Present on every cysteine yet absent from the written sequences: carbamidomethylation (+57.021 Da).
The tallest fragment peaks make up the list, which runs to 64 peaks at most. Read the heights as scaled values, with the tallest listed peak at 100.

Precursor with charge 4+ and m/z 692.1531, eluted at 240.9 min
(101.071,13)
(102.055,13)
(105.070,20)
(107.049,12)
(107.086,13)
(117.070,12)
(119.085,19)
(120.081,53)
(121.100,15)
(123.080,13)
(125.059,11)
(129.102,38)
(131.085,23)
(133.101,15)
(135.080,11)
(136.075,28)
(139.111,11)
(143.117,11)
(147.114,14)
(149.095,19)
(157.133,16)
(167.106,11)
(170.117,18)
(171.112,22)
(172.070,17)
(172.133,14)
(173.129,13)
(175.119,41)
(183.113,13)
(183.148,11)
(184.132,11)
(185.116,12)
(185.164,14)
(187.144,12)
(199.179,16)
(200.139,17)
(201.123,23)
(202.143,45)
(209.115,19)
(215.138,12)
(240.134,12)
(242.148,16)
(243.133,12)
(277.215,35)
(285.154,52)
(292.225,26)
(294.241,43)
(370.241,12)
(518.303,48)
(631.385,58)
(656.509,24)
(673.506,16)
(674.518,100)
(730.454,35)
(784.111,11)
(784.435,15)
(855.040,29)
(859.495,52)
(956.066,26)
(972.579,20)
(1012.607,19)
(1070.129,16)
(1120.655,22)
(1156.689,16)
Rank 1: IGNLQTDLSDGLRLIALLEVLSQKR
Conf.: confident
Not ruled out: n/a
Modified residues: none | Elemental formula: C121H213N35O38 | Calculated monoisotopic mass: 2764.5811 Da | Mass error: +0.8 ppm | Cleavages seen: 14 of 24 | Source protein: Filamin-B (FLNB, O75369) | Protein positions: 37-61 | Measured neutral mass: 2764.583 Da | Stretches of unproven order: I1-G2, L4-Q5, S9-D10, G11-I15, A16-L17, S22-K24
Peak identities:
(101.071,13) = imm Q
(102.055,13) = imm E
(105.070,20) = ?
(107.049,12) = ?
(107.086,13) = ?
(117.070,12) = ?
(119.085,19) = ?
(120.081,53) = ?
(121.100,15) = ?
(123.080,13) = ?
(125.059,11) = ?
(129.102,38) = ?
(131.085,23) = ?
(133.101,15) = ?
(135.080,11) = ?
(136.075,28) = ?
(139.111,11) = ?
(143.117,11) = a2
(147.114,14) = ?
(149.095,19) = ?
(157.133,16) = ?
(167.106,11) = ?
(170.117,18) = ?
(171.112,22) = b2
(172.070,17) = ?
(172.133,14) = ?
(173.129,13) = ?
(175.119,41) = y1
(183.113,13) = ?
(183.148,11) = ?
(184.132,11) = ?
(185.116,12) = ?
(185.164,14) = ?
(187.144,12) = ?
(199.179,16) = ?
(200.139,17) = ?
(201.123,23) = ?
(202.143,45) = ?
(209.115,19) = ?
(215.138,12) = ?
(240.134,12) = ?
(242.148,16) = ?
(243.133,12) = ?
(277.215,35) = ?
(285.154,52) = b3
(292.225,26) = ?
(294.241,43) = ?
(370.241,12) = ?
(518.303,48) = y4
(631.385,58) = y5
(656.509,24) = ?
(673.506,16) = ?
(674.518,100) = ?
(730.454,35) = y6
(784.111,11) = ?
(784.435,15) = ?
(855.040,29) = y15++
(859.495,52) = y7
(956.066,26) = y17++
(972.579,20) = y8
(1012.607,19) = y18++
(1070.129,16) = y19++
(1120.655,22) = y20++
(1156.689,16) = y10

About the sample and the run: Organism: Homo sapiens. Sample conditions: strain: HUVEC (primary human umbilical vein endothelial cells); material: endothelial cells; treatment: interleukin 1-beta; extract: nuclear protein fraction; method: label-free DDA, Q Exactive. Enzyme: trypsin. Fragmentation used: HCD.